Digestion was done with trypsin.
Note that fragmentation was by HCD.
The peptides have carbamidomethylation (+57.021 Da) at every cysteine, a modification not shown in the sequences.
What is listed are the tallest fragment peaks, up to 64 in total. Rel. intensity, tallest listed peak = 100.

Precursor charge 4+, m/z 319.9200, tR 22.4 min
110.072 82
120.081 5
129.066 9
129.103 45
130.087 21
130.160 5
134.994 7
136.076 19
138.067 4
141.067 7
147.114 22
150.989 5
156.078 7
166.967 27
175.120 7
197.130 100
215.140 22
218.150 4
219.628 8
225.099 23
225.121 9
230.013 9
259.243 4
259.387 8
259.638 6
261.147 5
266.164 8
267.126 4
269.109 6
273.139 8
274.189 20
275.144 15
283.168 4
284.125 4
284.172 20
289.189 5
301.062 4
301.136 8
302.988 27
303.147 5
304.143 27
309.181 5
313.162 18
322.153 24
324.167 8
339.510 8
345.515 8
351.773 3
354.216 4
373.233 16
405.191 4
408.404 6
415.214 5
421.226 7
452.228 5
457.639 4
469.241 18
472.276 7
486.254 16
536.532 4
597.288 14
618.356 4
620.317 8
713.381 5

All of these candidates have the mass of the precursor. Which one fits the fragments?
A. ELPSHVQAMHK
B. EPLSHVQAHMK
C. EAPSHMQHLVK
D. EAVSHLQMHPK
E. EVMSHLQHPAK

Option A. b and y ions matched in the spectrum: 8 for A, 6 for B, 1 for C, 1 for D and 2 for E.

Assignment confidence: 99%
Labelled peaks:
ion	m/z
immonium H	110.072
y1-H2O	129.103
int PSH-H2O	304.143
int PSH	322.153
y1	147.114
a2	215.140
y1-NH3	130.087
y2	284.172
y8+++	313.162
y8++	469.241
y4	486.254
y5-NH3	597.288
b2-H2O	225.121
y9+++	345.515
y2-H2O	266.164
y9++++	259.387
int PSHVQA	620.317
int SHV	324.167
y9++++ isotope	259.638
y6	713.381
y3	415.214
int SHVQ	452.228